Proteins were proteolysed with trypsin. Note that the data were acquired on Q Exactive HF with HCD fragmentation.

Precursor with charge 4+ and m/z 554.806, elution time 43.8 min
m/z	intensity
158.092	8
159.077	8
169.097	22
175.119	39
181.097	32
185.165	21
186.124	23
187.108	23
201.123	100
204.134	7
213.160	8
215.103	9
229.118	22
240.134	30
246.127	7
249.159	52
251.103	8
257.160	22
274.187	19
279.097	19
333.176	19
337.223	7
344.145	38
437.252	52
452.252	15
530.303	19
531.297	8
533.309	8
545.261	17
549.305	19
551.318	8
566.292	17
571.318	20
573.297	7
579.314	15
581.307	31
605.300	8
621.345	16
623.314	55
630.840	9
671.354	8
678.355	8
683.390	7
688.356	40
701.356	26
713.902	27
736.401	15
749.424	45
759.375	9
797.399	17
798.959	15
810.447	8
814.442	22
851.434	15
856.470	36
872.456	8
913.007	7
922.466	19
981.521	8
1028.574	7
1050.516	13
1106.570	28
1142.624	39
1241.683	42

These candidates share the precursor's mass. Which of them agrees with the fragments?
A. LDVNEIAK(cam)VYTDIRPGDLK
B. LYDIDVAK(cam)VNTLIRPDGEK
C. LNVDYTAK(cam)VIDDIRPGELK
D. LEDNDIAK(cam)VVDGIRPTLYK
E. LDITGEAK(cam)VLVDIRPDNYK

The answer is B, LYDIDVAK(cam)VNTLIRPDGEK. Tally of matched b and y ions: 2 for A, 14 for B, 1 for C, 0 for D and 2 for E.

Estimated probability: 90%
Assigned peaks:
ion	m/z
a_2	249.16
y_13²⁺	749.42
y_11	1241.68
y_10	1142.62
internal DID	344.15
y_15²⁺	856.47
y_12²⁺	713.90
y_6	701.36
y_7	814.44
y_15³⁺	571.32
y_3	333.18
y_5	545.26
y_11²⁺	621.35
y_14²⁺	798.96
y_9	1028.57
y_16²⁺	913.01